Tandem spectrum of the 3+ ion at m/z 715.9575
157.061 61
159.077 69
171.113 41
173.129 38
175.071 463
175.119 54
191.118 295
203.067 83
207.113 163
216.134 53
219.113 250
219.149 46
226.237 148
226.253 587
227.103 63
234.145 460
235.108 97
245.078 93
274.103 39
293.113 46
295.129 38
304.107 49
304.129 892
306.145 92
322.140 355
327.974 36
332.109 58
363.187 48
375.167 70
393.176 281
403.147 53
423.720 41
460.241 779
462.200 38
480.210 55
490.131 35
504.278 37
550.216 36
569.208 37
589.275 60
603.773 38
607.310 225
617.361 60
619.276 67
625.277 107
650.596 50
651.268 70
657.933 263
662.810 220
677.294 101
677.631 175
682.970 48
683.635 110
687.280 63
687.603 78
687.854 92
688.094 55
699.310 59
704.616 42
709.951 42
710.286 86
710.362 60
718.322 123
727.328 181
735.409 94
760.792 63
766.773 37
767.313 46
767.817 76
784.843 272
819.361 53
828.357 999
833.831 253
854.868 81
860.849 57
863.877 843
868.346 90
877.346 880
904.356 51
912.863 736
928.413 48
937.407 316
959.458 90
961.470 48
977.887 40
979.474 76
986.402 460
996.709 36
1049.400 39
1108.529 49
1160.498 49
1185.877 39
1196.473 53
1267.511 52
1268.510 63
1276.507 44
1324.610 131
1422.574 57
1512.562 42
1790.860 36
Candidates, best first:
- SSFASDEFS[Phospho]EDEKFPESK 99%
Modified residues: phosphorylation on S9
Mass error: +2.0 ppm
Share of listed intensity explained: 76%
Bonds covered: 11 of 17
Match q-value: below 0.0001
Order taken from the database: D6-E7, F8-E10, D11-E12, S17-K18
Peak assignments:
157.061: b2-18
159.077: int AS
175.071: b2
191.118: int FA-28
203.067: int SD
207.113: int SF-28
216.134: y2-18
219.113: int FA
227.103: int PE
234.145: y2
235.108: int SF
245.078: int DE
274.103: int ASD
304.129: b3-18
306.145: int SFA
322.140: b3
332.109: int SDE
363.187: y3
375.167: b4-18
393.176: b4
403.147: int ASDE
423.720: y7-18^2+
460.241: y4
462.200: b5-18
480.210: b5
589.275: y10-98^2+
607.310: y5
657.933: y16^3+
662.810: y11-98^2+
709.951: parent-18^3+
710.286: parent-17^3+
727.328: y12-98^2+
735.409: y6
767.313: y12-18^2+
767.817: y12-18^2+ isotope
784.843: y13-98^2+
828.357: y14-98^2+
833.831: y13^2+
863.877: y15-98^2+
868.346: y14-18^2+
877.346: y14^2+
904.356: y15-17^2+
912.863: y15^2+
937.407: y16-98^2+
961.470: y8-18
977.887: y16-17^2+
979.474: y8
986.402: y16^2+
1324.610: y11-98
1422.574: y11

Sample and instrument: Sample: Arabidopsis thaliana. Phosphopeptides enriched by HAMMOC (hydroxy acid-modified metal oxide chromatography); label-free quantification by data-dependent acquisition on a Q Exactive. Sample conditions: strain: Col-0; genotype: wild type; material: root; treatment: abscisic acid (ABA); dose: 50 µM; time: 0 min; extract: phosphopeptide enrichment (HAMMOC). For digestion, trypsin was used. Mass spectrometer: Q Exactive. Fragmentation method: HCD.